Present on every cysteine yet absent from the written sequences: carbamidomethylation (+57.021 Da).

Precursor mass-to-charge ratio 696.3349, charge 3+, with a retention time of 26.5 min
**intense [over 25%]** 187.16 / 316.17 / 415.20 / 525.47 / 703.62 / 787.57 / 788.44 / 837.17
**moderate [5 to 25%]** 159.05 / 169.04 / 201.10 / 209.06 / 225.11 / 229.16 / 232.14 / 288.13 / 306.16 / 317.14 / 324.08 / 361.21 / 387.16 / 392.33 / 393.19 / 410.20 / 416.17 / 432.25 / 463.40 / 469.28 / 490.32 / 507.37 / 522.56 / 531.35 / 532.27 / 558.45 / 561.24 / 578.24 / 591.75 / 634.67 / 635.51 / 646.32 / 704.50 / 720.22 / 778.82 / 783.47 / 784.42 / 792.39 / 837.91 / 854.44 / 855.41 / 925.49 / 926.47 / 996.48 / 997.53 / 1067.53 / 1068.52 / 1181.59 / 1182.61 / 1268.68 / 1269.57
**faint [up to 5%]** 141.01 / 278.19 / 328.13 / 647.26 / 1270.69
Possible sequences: {"DAEVVPAHSNAAAAHDVAEGR": 0.99}
Elemental formula: C86H135N29O32; Monoisotopic mass: 2085.9828 Da; Bond coverage: 18 of 20; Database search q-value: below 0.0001; Protein: Prephenate dehydratase (pheA, A0R643); Protein positions: 132-152; Order not fixed by the main ion series: D1-A2, G20-R21
Matched peaks:
y2	232.14
y3	361.21
y4	432.25
y5	531.35
y6	646.32
y7	783.47
y7^2	392.33
y8	854.44
y9	925.49
y10	996.48
y11	1067.53
y12	1181.59
y13	1268.68
y14^2	703.62
y14^3	469.28
y16^2	787.57
y17^2	837.17
y17^3	558.45
b2	187.16
b3	316.17
b4	415.20
b6^2	306.16
b8^2	410.20
b2-H2O	169.04
a3	288.13
a2 or b3^2	159.05
y9^2 or y14-H2O^3	463.40
y16^3 or y11-H2O^2	525.47
b4 13C	416.17
y6 13C	647.26
y7 13C	784.42
y8 13C	855.41
y9 13C	926.47
y10 13C	997.53
y11 13C	1068.52
y12 13C	1182.61
y13 13C	1269.57

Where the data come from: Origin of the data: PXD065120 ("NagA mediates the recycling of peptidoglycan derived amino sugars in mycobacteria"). This sample is of Mycolicibacterium smegmatis origin. Experimental condition: material: whole cells; medium: Middlebrook 7H9; time: mid-exponential phase (OD600 0.8); genotype: nagA deletion mutant. The digest was prepared with trypsin. Which instrument? Orbitrap Fusion. Expect fragment mass errors of up to 0.5 m/z.